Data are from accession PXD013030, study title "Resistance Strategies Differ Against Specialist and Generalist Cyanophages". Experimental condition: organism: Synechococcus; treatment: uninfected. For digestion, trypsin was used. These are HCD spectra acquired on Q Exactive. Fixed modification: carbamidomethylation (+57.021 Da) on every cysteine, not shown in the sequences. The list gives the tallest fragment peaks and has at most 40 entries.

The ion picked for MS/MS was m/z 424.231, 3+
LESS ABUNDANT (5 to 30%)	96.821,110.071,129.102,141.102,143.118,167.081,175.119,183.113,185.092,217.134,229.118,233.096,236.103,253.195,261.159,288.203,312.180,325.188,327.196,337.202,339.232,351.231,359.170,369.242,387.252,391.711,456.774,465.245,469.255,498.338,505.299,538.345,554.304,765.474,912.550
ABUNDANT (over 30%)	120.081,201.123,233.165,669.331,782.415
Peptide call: DLLFIDEIHR - 0.99
Formula: C58H91N15O17
Cleavages seen: 7 of 9
Neutral mass: 1269.671 Da
Residues whose order the peaks leave open: D1-L2, E7-I8
Interpreted peaks: 175.119 (y1), 312.180 (y2), 554.304 (y4), 669.331 (y5), 782.415 (y6), 391.711 (y6^2+), 465.245 (y7^2+), 229.118 (b2), 201.123 (a2), 233.165 (internal LF-CO), 261.159 (internal LF), 110.071 (immonium H), 120.081 (immonium F)